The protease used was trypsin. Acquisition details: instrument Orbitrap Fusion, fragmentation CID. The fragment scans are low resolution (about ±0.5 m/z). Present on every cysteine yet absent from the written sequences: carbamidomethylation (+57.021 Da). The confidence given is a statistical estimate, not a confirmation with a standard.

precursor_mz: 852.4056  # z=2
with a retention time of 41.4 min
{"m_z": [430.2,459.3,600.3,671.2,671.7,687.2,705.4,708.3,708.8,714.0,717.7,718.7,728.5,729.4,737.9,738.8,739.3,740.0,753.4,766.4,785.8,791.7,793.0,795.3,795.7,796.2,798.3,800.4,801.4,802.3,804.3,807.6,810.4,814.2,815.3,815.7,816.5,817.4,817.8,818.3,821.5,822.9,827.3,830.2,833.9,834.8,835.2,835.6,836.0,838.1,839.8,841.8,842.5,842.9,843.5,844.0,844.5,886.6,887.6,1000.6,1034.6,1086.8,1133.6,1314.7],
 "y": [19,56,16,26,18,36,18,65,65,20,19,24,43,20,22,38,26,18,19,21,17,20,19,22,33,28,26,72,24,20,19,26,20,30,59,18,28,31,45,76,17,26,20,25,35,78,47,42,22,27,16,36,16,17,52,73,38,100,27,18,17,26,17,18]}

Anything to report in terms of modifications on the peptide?
Yes. What should be reported: acetylation on the N-terminus.

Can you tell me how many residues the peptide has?
Number of residues: 17.

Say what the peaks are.
459.3  y4
600.3  b6-H2O
671.2  y6
687.2  b7-H2O
705.4  b7
708.3  y15++
728.5  y7
729.4  y7 iso1
815.3  y8
818.3  b8
843.5  p-H2O++
886.6  y9
887.6  y9 iso1
1314.7  y14

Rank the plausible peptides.
(ac)-MDTGGNSLASGPDGVKR
Posterior probability: 99%

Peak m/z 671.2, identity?
m/z 671.2 is assigned as y6, that is, the last 6 residues (PDGVKR), charge 1+.